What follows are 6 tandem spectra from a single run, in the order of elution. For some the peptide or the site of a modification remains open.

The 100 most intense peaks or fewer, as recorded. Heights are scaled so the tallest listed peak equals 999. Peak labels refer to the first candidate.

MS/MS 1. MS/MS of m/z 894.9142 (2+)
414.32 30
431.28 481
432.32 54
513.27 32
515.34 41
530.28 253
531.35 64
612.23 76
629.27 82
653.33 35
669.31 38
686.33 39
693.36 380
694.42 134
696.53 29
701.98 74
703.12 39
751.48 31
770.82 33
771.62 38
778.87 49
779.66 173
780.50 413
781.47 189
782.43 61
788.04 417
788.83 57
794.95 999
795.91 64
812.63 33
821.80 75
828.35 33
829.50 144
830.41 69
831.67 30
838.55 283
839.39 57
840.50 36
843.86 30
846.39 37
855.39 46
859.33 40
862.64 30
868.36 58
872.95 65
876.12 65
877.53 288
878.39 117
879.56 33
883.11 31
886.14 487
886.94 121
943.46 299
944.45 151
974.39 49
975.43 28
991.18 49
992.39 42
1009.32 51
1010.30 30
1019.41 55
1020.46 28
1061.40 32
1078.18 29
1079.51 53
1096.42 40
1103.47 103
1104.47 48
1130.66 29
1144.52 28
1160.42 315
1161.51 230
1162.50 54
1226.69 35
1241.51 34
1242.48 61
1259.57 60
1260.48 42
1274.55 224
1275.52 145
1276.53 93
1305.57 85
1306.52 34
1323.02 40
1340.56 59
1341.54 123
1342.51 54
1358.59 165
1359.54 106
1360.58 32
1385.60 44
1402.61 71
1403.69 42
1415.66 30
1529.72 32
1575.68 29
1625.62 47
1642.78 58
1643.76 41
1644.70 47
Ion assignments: {"431.28": "y4", "530.28": "y5", "693.36": "y6", "780.50": "y7", "943.46": "y8", "1103.47": "y9", "1160.42": "y10", "1274.55": "y11", "1402.61": "y12", "788.04": "y14++", "838.55": "y15++", "515.34": "b5", "629.27": "b6", "686.33": "b7", "846.39": "b8", "1009.32": "b9", "1096.42": "b10", "1259.57": "b11", "1358.59": "b12", "1415.66": "b13", "1529.72": "b14", "1642.78": "b15", "513.27": "y5-NH3", "1385.60": "y12-NH3", "829.50": "y15-H2O++", "612.23": "b6-NH3", "669.31": "b7-NH3", "828.35": "b8-H2O", "1241.51": "b11-H2O", "1242.48": "b11-NH3", "1340.56": "b12-H2O", "1341.54": "b12-NH3", "1625.62": "b15-NH3", "886.14": "precursor-H2O++", "432.32": "y4 isotope", "531.35": "y5 isotope", "694.42": "y6 isotope", "781.47": "y7 isotope", "944.45": "y8 isotope", "1010.30": "b9 isotope", "1104.47": "y9 isotope", "1161.51": "y10 isotope", "1260.48": "b11 isotope", "1275.52": "y11 isotope", "1342.51": "b12-NH3 isotope", "1359.54": "b12 isotope", "1403.69": "y12 isotope", "1643.76": "b15 isotope"}
Candidate: ITGN[+0.9840]QNGC[+57.0215]YSYVGNIK
Probability: 0.85
Other possibilities: ITGNQ[+0.9840]NGC[+57.0215]YSYVGNIK 0.05
These differ only in where the modification sits.

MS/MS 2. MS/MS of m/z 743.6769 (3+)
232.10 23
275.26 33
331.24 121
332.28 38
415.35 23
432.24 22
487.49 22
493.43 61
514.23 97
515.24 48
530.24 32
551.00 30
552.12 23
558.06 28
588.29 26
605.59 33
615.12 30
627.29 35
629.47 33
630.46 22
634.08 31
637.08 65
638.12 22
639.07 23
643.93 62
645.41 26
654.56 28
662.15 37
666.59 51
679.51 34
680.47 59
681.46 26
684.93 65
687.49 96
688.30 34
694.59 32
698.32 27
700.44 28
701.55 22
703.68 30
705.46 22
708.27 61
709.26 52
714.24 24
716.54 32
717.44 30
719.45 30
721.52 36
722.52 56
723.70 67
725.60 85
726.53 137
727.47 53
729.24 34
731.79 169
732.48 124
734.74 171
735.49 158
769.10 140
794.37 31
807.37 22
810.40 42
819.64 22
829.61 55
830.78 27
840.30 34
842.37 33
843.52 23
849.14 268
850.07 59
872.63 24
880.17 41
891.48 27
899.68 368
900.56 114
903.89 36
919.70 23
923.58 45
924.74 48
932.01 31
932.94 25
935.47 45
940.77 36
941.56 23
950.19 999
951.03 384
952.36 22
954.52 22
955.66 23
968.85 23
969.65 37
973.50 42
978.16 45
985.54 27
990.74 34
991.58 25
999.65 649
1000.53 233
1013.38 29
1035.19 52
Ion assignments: {"275.26": "y3", "588.29": "y6", "985.54": "y10", "687.49": "y14++", "769.10": "y15++", "849.14": "y16++", "899.68": "y17++", "950.19": "y18++", "999.65": "y19++", "232.10": "b2", "331.24": "b3", "432.24": "b4"}
Candidate: C[+57.0215]AVTTC[+57.0215]YTGDN[+0.9840]GVLKTPDGAK
Probability: 0.95

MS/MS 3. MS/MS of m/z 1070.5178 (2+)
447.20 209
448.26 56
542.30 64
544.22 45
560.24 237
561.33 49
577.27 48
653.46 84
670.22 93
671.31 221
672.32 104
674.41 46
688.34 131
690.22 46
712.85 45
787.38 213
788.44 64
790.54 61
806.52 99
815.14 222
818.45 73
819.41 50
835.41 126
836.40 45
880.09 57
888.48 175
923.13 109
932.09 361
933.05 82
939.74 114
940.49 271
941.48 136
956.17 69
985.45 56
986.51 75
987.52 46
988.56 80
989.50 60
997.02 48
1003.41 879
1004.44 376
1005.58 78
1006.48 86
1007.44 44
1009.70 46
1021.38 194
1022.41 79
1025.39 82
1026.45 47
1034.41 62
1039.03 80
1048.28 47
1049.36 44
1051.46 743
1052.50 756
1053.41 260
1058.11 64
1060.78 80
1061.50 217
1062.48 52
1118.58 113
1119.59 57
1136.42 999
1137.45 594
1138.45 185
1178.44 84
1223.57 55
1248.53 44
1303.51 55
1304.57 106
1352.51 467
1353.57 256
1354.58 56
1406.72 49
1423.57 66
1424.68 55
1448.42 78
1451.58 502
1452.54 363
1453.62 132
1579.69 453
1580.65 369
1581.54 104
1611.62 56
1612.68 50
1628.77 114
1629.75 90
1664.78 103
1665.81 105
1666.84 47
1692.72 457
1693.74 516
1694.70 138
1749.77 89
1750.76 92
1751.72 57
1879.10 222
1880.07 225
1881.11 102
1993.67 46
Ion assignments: {"447.20": "y4", "560.24": "y5", "688.34": "y6", "787.38": "y7", "1003.41": "y9", "1304.57": "y12", "1628.77": "y15", "815.14": "y15++", "888.48": "y16++", "932.09": "y17++", "988.56": "y18++", "835.41": "b7", "1021.38": "b9", "1136.42": "b10", "1223.57": "b11", "1352.51": "b12", "1451.58": "b13", "1579.69": "b14", "1692.72": "b15", "1749.77": "b16", "542.30": "y5-H2O", "670.22": "y6-H2O", "671.31": "y6-NH3", "985.45": "y9-H2O", "1611.62": "y15-NH3", "818.45": "b7-NH3", "1423.57": "a13", "1664.78": "a15", "1118.58": "y10 or b10-H2O", "1060.78": "precursor-H2O++", "448.26": "y4 isotope", "561.33": "y5 isotope", "672.32": "y6-NH3 isotope", "788.44": "y7 isotope", "819.41": "b7-NH3 isotope", "836.40": "b7 isotope", "1004.44": "y9 isotope", "1022.41": "b9 isotope", "1137.45": "b10 isotope", "1353.57": "b12 isotope", "1452.54": "b13 isotope", "1580.65": "b14 isotope", "1612.68": "y15-NH3 isotope", "1629.75": "y15 isotope", "1693.74": "b15 isotope", "1750.76": "b16 isotope"}
Candidate: YLSFPARGEDSEVQIGENK with an M+1 precursor
Probability: 0.90

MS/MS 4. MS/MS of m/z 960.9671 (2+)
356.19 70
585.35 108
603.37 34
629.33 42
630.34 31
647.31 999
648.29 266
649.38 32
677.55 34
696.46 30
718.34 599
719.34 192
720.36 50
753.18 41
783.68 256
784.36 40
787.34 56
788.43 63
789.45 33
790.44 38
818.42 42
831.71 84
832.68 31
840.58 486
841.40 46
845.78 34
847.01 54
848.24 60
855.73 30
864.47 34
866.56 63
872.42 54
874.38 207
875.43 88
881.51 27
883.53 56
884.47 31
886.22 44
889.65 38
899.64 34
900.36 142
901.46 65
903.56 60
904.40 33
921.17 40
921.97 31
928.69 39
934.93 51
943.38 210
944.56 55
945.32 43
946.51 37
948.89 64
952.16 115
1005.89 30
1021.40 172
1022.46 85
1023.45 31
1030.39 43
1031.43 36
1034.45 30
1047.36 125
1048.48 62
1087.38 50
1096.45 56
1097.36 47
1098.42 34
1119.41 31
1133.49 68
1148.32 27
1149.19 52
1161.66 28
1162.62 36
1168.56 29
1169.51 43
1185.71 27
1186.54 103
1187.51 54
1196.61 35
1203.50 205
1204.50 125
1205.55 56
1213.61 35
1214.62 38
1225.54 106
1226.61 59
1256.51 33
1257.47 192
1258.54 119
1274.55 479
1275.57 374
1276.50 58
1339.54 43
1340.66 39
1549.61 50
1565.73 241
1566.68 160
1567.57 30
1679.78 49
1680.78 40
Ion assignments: {"647.31": "y6", "718.34": "y7", "874.38": "y9", "1021.40": "y10", "1168.56": "y11", "1225.54": "y12", "1339.54": "y13", "1565.73": "y15", "783.68": "y15++", "1679.78": "y16", "840.58": "y16++", "356.19": "b3", "900.36": "b8", "1047.36": "b9", "1203.50": "b11", "1274.55": "b12", "629.33": "y6-H2O", "1030.39": "b9-NH3", "1087.38": "b10-NH3", "1186.54": "b11-NH3", "1256.51": "b12-H2O", "1257.47": "b12-NH3", "872.42": "a8", "952.16": "precursor-H2O++", "648.29": "y6 isotope", "719.34": "y7 isotope", "875.43": "y9 isotope", "901.46": "b8 isotope", "1022.46": "y10 isotope", "1031.43": "b9-NH3 isotope", "1048.48": "b9 isotope", "1187.51": "b11-NH3 isotope", "1204.50": "b11 isotope", "1226.61": "y12 isotope", "1258.54": "b12-NH3 isotope", "1275.57": "b12 isotope", "1340.66": "y13 isotope", "1566.68": "y15 isotope", "1680.78": "y16 isotope"}
Candidate: [+57.0215]-AINPENGFFGVAPGTNMK
Probability: 0.75

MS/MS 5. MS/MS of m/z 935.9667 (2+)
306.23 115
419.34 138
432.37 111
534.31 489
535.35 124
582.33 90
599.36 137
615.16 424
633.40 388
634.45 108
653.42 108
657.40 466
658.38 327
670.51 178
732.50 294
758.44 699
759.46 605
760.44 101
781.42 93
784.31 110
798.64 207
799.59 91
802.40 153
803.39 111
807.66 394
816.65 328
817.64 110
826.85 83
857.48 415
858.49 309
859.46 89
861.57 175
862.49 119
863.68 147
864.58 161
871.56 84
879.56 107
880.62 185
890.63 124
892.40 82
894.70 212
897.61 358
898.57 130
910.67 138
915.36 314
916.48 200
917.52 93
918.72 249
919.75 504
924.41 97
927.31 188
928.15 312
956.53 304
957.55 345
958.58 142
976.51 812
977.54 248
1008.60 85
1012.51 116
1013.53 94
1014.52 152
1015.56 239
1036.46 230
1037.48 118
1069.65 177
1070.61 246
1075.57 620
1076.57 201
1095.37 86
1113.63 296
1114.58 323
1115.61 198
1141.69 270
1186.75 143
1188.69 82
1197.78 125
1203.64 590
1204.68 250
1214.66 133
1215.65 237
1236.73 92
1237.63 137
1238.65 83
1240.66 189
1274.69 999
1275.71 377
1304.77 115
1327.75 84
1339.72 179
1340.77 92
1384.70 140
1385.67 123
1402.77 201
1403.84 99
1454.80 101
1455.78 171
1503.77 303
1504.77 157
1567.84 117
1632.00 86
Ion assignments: none made
Candidate: none found

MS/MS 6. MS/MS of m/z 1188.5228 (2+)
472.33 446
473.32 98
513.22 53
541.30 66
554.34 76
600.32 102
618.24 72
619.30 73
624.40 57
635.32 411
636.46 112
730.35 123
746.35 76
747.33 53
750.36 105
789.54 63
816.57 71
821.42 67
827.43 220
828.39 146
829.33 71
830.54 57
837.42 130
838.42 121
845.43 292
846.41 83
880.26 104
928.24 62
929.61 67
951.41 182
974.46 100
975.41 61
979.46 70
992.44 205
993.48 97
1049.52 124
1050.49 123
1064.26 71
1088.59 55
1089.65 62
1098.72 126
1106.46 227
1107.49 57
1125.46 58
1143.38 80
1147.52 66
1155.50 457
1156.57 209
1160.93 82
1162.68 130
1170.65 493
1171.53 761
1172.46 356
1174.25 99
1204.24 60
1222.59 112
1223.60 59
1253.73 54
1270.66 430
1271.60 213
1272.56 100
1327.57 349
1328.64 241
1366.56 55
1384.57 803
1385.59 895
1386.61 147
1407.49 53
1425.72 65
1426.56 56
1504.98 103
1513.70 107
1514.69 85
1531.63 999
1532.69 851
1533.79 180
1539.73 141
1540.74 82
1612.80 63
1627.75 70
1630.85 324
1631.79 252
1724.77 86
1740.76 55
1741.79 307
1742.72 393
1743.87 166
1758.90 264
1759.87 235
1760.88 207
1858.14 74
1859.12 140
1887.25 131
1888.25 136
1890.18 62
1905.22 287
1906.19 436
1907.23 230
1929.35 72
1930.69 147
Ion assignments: {"472.33": "y4", "635.32": "y5", "750.36": "y6", "837.42": "y7", "951.41": "y8", "1098.72": "y9", "1155.50": "y10", "1270.66": "y11", "1327.57": "y12", "1384.57": "y13", "1531.63": "y14", "1630.85": "y15", "1758.90": "y16", "880.26": "y16++", "929.61": "y17++", "618.24": "b6", "746.35": "b7", "845.43": "b8", "992.44": "b9", "1049.52": "b10", "1106.46": "b11", "1425.72": "b14", "1539.73": "b15", "1741.79": "b17", "1366.56": "y13-H2O", "1513.70": "y14-H2O", "1612.80": "y15-H2O", "1740.76": "y16-H2O", "600.32": "b6-H2O", "827.43": "b8-H2O", "974.46": "b9-H2O", "1088.59": "b11-H2O", "1089.65": "b11-NH3", "1724.77": "b17-NH3", "473.32": "y4 isotope", "636.46": "y5 isotope", "846.41": "b8 isotope", "993.48": "b9 isotope", "1107.49": "b11 isotope", "1156.57": "y10 isotope", "1271.60": "y11 isotope", "1328.64": "y12 isotope", "1426.56": "b14 isotope", "1514.69": "y14-H2O isotope", "1532.69": "y14 isotope", "1540.74": "b15 isotope", "1631.79": "y15 isotope", "1742.72": "b17 isotope", "1759.87": "y16 isotope"}
Candidate: C[+57.0215]ATDAVQVFGGN[+0.9840]GFNSDYPVEK
Probability: 0.98

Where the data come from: The sample was taken from Magallana gigas. Experimental condition: material: gill mitochondria; extract: phosphoprotein-enriched mitochondrial proteins. Enzyme used for proteolysis: trypsin. Peptides were fragmented with CID. Fragment masses are of low resolution, good to about 0.5 m/z.